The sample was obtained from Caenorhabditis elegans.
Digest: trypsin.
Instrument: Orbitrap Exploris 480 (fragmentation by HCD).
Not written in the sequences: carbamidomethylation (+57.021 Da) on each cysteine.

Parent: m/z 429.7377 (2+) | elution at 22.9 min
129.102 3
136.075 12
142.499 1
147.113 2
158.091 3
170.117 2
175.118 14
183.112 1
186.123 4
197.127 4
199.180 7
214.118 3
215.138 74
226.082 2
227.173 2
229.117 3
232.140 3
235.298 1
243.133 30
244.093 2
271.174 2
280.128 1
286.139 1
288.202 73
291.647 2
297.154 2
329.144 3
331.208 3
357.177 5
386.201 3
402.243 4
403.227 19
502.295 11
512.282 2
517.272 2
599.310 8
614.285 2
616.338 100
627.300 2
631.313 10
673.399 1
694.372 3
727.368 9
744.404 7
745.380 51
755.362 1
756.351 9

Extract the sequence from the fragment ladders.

Precursor record: m/z 429.7377 | charge 2+ | neutral mass 857.461 Da.

y series read C-terminus first; origin at water plus a proton (19.018):
y1 175.118: +156.100 = R
y2 288.202: +113.084 = L/I
y3 403.227: +115.025 = D
y4 502.295: +99.068 = V
y5 616.338: +114.043 = N
y6 745.380: +129.042 = E
From the last y ion up to MH+: 113.09 = L/I

b series, reading in from the N-terminus, initial value a proton (1.007):
b2 243.133: +242.126 = tentatively E + L/I, or K + N, order unknown
b3 357.177: +114.044 = N

Matched to LENVDLR, 857.461 Da calc. Note that the steps do not separate L from I.

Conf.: 99%
Labelled peaks: y5 = 616.338; a2 = 215.138; y2 = 288.202; y6 = 745.380; b2 = 243.133; y3 = 403.227; y1 = 175.118; y4 = 502.295; y6-H2O = 727.368; y5-NH3 = 599.310; b3 = 357.177; internal NV-CO = 186.123; y3-NH3 = 386.201; y1-NH3 = 158.091; internal DL = 229.117; internal NV = 214.118; internal NVD = 329.144; internal EN-H2O = 226.082; internal EN = 244.093; y2-NH3 = 271.174